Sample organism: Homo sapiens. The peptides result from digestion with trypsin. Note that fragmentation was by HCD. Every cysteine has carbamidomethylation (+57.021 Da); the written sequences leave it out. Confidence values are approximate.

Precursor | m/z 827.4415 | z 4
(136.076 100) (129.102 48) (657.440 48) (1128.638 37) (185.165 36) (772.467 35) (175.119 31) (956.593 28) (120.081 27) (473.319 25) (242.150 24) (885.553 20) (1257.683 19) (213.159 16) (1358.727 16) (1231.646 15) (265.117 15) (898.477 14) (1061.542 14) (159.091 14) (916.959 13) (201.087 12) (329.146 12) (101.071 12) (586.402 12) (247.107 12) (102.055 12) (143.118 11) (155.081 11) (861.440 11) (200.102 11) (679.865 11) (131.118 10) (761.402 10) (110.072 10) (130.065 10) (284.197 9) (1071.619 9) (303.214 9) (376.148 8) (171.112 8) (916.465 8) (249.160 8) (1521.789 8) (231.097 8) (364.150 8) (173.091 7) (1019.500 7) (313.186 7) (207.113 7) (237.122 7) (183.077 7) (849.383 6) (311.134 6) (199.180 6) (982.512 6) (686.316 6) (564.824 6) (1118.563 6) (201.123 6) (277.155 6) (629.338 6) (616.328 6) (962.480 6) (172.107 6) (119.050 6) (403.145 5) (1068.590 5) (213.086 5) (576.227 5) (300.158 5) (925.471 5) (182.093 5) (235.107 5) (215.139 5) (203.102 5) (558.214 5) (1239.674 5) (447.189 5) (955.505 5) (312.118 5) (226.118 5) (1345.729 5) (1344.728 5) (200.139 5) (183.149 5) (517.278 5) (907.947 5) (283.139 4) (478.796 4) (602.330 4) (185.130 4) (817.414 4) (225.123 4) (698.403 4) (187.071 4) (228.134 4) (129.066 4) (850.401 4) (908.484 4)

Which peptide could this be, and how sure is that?
IVGNKWEAYLGLLQAEYTEGDALDALGLKR
How sure: 0.99

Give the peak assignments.
101.07: immonium Q
102.06: immonium E
136.08: immonium Y
143.12: int(LG-CO)
159.09: immonium W
171.11: int(LG)
172.11: int(QA-CO)
173.09: int(EA-CO)
175.12: y1
183.08: int(EA-H2O)
185.13: int(AL)
185.17: a2
187.07: int(EG)
200.10: int(QA)
200.14: y3-NH3^2+
201.09: int(EA)
203.10: int(TE-CO)
207.11: int(AY-CO)
213.09: int(TE-H2O)
213.16: b2
231.10: int(TE)
235.11: int(AY)
237.12: int(YT-CO)
242.15: int(LQ)
247.11: int(YT-H2O)
249.16: int(YL-CO)
265.12: int(YT)
277.16: int(YL)
284.20: int(LGL)
303.21: y2
311.13: int(QAE-H2O)
313.19: int(LQA)
329.15: int(QAE)
364.15: int(EAY)
403.15: int(TEGD)
473.32: y4
478.80: y9^2+
564.82: y11^2+
586.40: y5
616.33: b11^2+
629.34: y12^2+
657.44: y6
679.87: y13^2+
698.40: b6
761.40: y14^2+
772.47: y7
817.41: y15-NH3^2+
861.44: y16^2+
885.55: y8
898.48: b8
916.47: y17-H2O^2+
916.96: y17-NH3^2+
925.47: y17^2+
956.59: y9
1061.54: b9
1071.62: y10
1118.56: b20^2+
1128.64: y11
1231.65: b11
1239.67: y12-H2O
1257.68: y12
1344.73: b12
1345.73: b12 M+1
1358.73: y13
1521.79: y14

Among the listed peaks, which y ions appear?
y1, y2, y4, y5, y6, y7, y8, y9, y10, y11, y12, y13, y14, y16 and y17.

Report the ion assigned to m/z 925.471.
Ion y17^2+ is the peak at m/z 925.471: the last 17 residues (QAEYTEGDALDALGLKR), charge 2+.

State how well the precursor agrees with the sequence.
Compared with the calculated m/z (827.4397), the error amounts to +2.2 ppm.